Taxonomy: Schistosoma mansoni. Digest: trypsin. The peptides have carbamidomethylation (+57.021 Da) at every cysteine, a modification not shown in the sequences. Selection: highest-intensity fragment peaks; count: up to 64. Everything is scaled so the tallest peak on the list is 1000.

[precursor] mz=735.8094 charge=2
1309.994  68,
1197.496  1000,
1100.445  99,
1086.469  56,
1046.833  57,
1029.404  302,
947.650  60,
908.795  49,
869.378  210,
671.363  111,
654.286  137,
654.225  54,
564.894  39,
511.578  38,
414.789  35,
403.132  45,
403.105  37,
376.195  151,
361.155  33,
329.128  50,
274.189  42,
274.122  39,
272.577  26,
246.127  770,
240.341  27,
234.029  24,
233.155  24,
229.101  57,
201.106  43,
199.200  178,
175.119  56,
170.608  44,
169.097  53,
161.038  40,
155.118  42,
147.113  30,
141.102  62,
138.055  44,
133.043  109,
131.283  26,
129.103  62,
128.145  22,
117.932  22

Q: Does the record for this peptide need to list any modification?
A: The answer is no.

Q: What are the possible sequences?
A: CIPACSQYDNSR, near certain, 99%

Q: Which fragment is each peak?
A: a1 133.043, int PA-CO 141.102, int PA 169.097, y1 175.119, a2 246.127, b2 274.122, int PAC 329.128, y3 376.195, y5 654.286, y7 869.378, y8 1029.404, y9 1100.445, y10 1197.496

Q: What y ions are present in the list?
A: y1, y3, y5, y7, y8, y9 and y10.

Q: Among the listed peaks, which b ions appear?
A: b2.